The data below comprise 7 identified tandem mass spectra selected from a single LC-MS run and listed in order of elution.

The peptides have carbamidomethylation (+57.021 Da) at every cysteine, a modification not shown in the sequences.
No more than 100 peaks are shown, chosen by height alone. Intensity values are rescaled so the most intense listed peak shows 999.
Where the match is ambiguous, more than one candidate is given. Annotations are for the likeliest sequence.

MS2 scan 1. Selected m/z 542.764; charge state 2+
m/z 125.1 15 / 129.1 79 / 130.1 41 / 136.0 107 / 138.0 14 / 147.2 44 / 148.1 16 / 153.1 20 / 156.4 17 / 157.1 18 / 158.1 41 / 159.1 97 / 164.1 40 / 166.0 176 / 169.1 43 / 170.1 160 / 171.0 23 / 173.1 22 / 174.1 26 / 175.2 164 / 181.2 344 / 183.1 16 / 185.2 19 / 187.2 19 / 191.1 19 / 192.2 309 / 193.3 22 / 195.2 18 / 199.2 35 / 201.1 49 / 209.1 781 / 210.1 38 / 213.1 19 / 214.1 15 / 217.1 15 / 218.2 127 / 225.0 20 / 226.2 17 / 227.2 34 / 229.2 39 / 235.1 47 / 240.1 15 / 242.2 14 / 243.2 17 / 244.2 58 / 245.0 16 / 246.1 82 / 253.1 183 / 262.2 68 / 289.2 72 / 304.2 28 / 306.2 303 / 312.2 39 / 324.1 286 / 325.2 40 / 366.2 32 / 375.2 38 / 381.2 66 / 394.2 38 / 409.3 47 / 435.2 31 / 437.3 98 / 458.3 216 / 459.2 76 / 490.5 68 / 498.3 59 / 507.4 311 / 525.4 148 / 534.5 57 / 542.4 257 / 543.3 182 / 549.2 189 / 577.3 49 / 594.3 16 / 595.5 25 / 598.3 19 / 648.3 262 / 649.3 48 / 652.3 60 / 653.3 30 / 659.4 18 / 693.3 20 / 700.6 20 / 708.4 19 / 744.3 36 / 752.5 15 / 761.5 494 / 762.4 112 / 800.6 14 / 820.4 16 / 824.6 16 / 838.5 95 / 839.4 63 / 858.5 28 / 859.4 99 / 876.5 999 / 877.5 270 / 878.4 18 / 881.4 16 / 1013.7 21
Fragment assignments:
175.2  y1 +R
306.2  y2 +M
435.2  y3 +E
549.2  y4 +N
648.3  y5 +V
761.5  y6 +L
876.5  y7 +D
507.4  y8^2 +H
209.1  b2 +AH
324.1  b3 +D
437.3  b4 +L
158.1  y1-NH3
289.2  y2-NH3
858.5  y7-H2O
859.4  y7-NH3
181.2  a2
649.3  y5+i
877.5  y7+i
Shortlist:
1. AHDLVNEMR (confident, 99%)

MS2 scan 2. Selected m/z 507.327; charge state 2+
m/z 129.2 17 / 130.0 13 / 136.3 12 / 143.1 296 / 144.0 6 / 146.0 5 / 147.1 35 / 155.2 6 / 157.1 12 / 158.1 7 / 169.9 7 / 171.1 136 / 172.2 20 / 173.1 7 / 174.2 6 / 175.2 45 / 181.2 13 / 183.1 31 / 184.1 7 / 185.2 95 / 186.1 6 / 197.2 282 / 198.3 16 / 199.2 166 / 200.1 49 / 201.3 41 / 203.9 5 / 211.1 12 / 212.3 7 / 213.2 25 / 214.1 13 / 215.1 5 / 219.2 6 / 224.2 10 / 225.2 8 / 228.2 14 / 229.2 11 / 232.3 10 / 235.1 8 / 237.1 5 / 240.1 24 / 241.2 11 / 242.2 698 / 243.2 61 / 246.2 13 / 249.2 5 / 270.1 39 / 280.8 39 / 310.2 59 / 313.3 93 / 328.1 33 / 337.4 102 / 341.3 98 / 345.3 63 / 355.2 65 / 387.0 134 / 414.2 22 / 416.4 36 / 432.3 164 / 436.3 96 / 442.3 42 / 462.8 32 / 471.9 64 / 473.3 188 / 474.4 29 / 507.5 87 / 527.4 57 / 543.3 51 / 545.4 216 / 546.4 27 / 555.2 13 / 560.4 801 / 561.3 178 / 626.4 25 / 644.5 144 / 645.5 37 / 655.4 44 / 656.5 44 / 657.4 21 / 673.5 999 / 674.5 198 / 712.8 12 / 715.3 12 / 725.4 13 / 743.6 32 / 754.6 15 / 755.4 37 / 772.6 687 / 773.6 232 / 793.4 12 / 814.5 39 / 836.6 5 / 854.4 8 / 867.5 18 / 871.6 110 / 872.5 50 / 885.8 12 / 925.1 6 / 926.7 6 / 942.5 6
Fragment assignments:
147.1  y1 +K
416.4  y3 +LR
473.3  y4 +G
560.4  y5 +S
280.8  y5^2
673.5  y6 +L
337.4  y6^2
772.6  y7 +V
387.0  y7^2
871.6  y8 +V
471.9  y9^2 +A
143.1  b2 +AA
242.2  b3 +V
341.3  b4 +V
543.3  y5-NH3
655.4  y6-H2O
755.4  y7-NH3
313.3  a4
436.3  b5-H2O or y8^2
474.4  y4+i
561.3  y5+i
674.5  y6+i
773.6  y7+i
872.5  y8+i
Shortlist:
1. AAVVLSGLRK (confident, 99%)

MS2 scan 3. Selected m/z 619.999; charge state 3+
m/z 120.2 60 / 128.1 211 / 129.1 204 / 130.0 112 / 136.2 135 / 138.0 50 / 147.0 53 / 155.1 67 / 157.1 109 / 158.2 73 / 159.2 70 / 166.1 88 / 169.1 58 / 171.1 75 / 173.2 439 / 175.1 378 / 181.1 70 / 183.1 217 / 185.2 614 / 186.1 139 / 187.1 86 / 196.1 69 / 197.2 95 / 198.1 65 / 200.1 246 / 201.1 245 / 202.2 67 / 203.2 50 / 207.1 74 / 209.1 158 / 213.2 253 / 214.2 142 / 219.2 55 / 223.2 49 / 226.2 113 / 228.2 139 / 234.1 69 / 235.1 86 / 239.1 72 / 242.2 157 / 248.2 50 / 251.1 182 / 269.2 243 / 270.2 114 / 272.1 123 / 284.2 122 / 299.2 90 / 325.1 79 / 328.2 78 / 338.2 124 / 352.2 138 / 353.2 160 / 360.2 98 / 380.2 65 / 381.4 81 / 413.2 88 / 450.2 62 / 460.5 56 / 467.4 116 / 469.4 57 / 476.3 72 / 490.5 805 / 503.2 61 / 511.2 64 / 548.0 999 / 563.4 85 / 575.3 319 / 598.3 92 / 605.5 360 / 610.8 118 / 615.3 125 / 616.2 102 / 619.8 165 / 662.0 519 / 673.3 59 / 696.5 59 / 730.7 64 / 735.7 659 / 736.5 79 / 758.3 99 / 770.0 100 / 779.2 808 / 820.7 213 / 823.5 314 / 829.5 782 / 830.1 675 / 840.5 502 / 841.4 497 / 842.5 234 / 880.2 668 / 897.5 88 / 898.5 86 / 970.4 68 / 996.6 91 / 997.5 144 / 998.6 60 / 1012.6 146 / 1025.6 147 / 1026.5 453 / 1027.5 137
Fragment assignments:
175.1  y1 +R
476.3  y4 +LTS
823.5  y7 +PHL
490.5  y8^2 +R
548.0  y9^2 +D
605.5  y10^2 +D
662.0  y11^2 +I
735.7  y12^2 +F
779.2  y13^2 +S
829.5  y14^2 +T
880.2  y15^2 +T
157.1  y1-H2O
183.1  b2-H2O
284.2  b3-H2O
173.2  a2
120.2  imm F
Shortlist:
1. VTTSFIDDRPHLLTSR (confident, 99%)

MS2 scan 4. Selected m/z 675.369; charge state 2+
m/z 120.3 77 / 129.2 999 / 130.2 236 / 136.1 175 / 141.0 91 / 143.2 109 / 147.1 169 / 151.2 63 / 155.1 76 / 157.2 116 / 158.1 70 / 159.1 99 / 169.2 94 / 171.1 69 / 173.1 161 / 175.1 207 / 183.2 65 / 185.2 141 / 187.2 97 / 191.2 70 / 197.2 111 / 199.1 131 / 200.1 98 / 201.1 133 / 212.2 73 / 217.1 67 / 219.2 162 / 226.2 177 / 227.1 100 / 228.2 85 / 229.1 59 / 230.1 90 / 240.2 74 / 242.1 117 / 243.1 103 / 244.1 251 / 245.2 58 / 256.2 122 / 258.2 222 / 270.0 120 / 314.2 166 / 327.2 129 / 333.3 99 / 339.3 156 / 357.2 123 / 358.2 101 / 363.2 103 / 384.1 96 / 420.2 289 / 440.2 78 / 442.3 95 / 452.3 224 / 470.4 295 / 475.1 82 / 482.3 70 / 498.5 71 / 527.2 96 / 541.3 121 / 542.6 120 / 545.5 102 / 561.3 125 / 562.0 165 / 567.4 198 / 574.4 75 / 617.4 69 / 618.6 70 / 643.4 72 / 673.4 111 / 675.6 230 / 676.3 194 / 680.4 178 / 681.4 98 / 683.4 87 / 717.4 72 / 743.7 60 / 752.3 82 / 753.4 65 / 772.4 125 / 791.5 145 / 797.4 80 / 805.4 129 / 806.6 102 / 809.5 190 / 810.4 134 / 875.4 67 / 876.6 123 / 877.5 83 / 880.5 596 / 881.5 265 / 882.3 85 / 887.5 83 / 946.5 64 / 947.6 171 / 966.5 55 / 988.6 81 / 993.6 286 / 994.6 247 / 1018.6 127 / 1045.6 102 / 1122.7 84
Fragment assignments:
147.1  y1 +K
363.2  y3 +SE
420.2  y4 +G
567.4  y5 +F
680.4  y6 +L
809.5  y7 +E
880.5  y8 +A
993.6  y9 +L
561.3  y10^2 +K
229.1  b2 +LD
357.2  b3 +K
470.4  b4 +L
541.3  b5 +A
129.2  y1-H2O
258.2  y2-H2O
212.2  b2-NH3
339.3  b3-H2O
452.3  b4-H2O
201.1  a2
442.3  a4
681.4  y6+i
881.5  y8+i
Shortlist:
1. LDKLAELFGSEK (confident, 99%)

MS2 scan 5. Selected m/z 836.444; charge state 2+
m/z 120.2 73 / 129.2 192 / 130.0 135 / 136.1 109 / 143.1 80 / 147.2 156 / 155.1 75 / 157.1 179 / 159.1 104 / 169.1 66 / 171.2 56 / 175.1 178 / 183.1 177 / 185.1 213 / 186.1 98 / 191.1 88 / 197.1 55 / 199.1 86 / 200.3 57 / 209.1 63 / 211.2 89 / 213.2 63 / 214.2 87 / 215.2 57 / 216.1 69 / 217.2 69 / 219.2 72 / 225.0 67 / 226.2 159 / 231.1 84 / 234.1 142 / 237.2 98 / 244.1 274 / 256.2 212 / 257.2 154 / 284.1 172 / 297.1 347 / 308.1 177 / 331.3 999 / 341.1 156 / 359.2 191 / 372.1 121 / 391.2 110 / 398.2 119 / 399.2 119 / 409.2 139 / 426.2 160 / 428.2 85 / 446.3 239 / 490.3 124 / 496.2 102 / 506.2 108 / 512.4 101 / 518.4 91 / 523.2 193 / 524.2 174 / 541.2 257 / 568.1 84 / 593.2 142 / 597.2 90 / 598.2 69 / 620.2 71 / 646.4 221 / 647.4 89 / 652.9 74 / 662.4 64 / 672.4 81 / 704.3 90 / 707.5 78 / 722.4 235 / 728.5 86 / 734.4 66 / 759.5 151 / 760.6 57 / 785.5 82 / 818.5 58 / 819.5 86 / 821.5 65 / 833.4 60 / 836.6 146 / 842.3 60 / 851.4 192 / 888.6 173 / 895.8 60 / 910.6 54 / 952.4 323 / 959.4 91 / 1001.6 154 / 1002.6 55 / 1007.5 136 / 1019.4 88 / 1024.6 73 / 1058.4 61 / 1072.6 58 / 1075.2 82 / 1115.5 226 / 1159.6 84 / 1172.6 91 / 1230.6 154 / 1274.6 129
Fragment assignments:
147.2  y1 +K
391.2  y3 +DE
490.3  y4 +V
646.4  y6 +GV
759.5  y7 +I
888.6  y8 +E
1001.6  y9 +I
1072.6  y10 +A
1159.6  y11 +S
1274.6  y12 +D
185.1  b2 +IA
398.2  b5 +GGV
129.2  y1-H2O
157.1  a2
214.2  a3
647.4  y6+i
760.6  y7+i
1002.6  y9+i
Shortlist:
1. IAGGVDSAIEIGVVDEK (probable, 90%)

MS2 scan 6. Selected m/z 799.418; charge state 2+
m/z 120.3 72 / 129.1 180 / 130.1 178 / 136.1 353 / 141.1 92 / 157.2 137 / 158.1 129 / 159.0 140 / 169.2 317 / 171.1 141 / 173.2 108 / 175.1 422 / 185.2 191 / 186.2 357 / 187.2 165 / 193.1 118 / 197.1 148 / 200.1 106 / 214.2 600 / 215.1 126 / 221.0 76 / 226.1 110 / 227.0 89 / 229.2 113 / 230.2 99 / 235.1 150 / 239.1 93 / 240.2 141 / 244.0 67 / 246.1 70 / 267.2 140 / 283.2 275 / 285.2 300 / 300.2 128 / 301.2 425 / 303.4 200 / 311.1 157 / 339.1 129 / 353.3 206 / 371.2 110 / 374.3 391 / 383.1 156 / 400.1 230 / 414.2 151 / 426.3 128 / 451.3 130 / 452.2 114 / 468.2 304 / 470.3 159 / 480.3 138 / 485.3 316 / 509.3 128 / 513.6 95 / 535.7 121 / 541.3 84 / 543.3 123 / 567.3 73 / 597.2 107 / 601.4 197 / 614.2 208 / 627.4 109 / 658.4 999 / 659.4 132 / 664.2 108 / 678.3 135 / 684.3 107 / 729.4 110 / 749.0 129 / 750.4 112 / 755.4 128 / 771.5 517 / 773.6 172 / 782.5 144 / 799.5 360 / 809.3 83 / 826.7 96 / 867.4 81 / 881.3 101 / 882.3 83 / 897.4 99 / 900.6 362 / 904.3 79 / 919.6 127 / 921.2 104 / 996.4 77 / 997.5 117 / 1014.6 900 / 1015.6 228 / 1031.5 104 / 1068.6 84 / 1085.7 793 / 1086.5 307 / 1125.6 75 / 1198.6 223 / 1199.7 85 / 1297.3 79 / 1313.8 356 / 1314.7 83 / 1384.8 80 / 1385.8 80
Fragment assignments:
175.1  y1 +R
374.3  y3 +AQ
601.4  y5 +NL
658.4  y6 +G
771.5  y7 +L
900.6  y8 +E
1014.6  y9 +N
1085.7  y10 +A
543.3  y10^2
1198.6  y11 +L
1313.8  y12 +D
1384.8  y13 +A
214.2  b2 +VN
285.2  b3 +A
400.1  b4 +D
997.5  b10
157.2  y1-H2O
470.3  y4-NH3
1068.6  y10-NH3
197.1  b2-NH3
267.2  b3-H2O
383.1  b4-NH3
567.3  b6-NH3
186.2  a2
485.3  a5
659.4  y6+i
1015.6  y9+i
1086.5  y10+i
1199.7  y11+i
1314.7  y12+i
1385.8  y13+i
Shortlist:
1. VNADLANELGNLAQR (confident, 99%)

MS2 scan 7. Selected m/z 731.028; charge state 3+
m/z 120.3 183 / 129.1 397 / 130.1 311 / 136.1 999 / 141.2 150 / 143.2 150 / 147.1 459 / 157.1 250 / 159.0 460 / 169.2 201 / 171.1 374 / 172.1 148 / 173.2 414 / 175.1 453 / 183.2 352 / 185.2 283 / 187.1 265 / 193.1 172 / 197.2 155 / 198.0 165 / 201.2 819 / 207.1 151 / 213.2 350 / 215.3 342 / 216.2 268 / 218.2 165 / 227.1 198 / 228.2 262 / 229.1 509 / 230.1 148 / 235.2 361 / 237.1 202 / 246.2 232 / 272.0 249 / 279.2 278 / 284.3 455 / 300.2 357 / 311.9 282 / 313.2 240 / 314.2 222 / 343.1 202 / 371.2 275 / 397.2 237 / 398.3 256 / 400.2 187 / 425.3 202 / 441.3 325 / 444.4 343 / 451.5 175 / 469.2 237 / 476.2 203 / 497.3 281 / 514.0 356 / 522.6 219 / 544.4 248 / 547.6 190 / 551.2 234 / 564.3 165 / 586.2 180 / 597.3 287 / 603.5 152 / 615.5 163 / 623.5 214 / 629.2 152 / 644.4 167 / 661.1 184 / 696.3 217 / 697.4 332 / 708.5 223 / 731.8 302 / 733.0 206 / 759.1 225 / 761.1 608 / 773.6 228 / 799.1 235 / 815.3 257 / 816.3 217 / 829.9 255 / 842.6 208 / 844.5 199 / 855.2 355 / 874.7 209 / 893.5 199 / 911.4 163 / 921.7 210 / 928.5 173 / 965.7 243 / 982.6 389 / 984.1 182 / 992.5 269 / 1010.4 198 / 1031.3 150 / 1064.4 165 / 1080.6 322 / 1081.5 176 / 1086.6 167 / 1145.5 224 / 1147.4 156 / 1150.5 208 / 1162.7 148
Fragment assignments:
147.1  y1 +K
246.2  y2 +V
708.5  y6
855.2  y7 +F
992.5  y8 +H
1150.5  y10 +SA
761.1  y14^2
874.7  y16^2 +NL
229.1  b2 +LD
343.1  b4 +GG
928.5  b10
129.1  y1-H2O
228.2  y2-H2O
201.2  a2
Shortlist:
1. LDGGTNLGAEISAHFDSM(ox)LVK (confident, 99%)

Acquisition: This sample is of Mycolicibacterium smegmatis origin. The sample: material: whole cells; medium: Middlebrook 7H9; time: mid-exponential phase (OD600 0.8); genotype: wild type. enzyme=trypsin. These spectra were measured on Orbitrap Fusion. Fragment masses are of low resolution, good to about 0.5 m/z.